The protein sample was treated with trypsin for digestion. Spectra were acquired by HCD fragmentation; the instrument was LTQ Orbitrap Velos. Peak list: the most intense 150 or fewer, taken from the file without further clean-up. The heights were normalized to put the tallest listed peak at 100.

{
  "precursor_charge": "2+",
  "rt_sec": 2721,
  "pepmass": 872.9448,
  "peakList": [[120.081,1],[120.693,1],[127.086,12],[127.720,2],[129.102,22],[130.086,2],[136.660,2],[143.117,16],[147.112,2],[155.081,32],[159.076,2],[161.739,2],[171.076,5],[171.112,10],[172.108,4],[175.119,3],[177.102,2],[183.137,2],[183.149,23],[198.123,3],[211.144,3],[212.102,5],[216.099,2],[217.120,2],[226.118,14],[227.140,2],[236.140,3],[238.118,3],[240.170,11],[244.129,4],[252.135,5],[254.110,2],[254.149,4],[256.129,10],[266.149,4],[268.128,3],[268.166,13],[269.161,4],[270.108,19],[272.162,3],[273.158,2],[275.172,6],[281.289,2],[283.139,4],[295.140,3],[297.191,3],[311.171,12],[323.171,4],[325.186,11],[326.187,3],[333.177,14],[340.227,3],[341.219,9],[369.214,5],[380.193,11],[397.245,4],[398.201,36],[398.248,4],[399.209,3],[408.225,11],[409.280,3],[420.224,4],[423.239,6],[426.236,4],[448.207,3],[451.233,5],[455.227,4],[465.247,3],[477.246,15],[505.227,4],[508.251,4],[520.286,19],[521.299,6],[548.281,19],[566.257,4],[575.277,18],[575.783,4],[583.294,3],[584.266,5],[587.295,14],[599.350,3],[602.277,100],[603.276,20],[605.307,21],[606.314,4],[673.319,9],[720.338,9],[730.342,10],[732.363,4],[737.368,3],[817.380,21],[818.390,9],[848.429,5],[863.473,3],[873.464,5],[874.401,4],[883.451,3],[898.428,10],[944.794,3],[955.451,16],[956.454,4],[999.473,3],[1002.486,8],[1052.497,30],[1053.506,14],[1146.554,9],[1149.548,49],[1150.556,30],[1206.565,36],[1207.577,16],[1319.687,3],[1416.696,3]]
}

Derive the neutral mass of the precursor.
1743.875 Da, i.e. (m/z − 1.00728) × 2.

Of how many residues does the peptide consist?
Peptide length = 20 residues.

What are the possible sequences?
1. GLTGPIGPPGPAGAPGDKGE - very high

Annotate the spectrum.
int. GP-CO 127.086 | a2 143.117 | int. GP 155.081 | int. TG 159.076 | b2 171.112 | int. PI-CO 183.149 | int. PI 211.144 | int. GPA 226.118 | int. TGP-H2O 238.118 | int. DK 244.129 | int. GPP 252.135 | b3-H2O 254.149 | int. TGP 256.129 | int. GPI 268.166 | int. PGD 270.108 | b3 272.162 | int. GPAG 283.139 | b4-H2O 311.171 | int. PGPA 323.171 | int. GPIG 325.186 | int. GPIG 13C 326.187 | y3 333.177 | int. LTGP 369.214 | int. PGPAG 380.193 | int. PGDK 398.201 | b5-H2O 408.225 | int. PPGPA 420.224 | b5 426.236 | y4 448.207 | int. PGPAGA 451.233 | int. PGDKG 455.227 | int. PPGPAG 477.246 | y5 505.227 | b6-H2O 521.299 | y13 2+ 575.277 | y13 2+ 13C 575.783 | y6-H2O 584.266 | y6 602.277 | y6 13C 603.276 | y7 673.319 | y8 730.342 | y17 2+ 737.368 | y10 898.428 | y11 955.451 | y11 13C 956.454 | y12 1052.497 | y12 13C 1053.506 | y13 1149.548 | y13 13C 1150.556 | y14 1206.565 | y14 13C 1207.577 | y15 1319.687 | y16 1416.696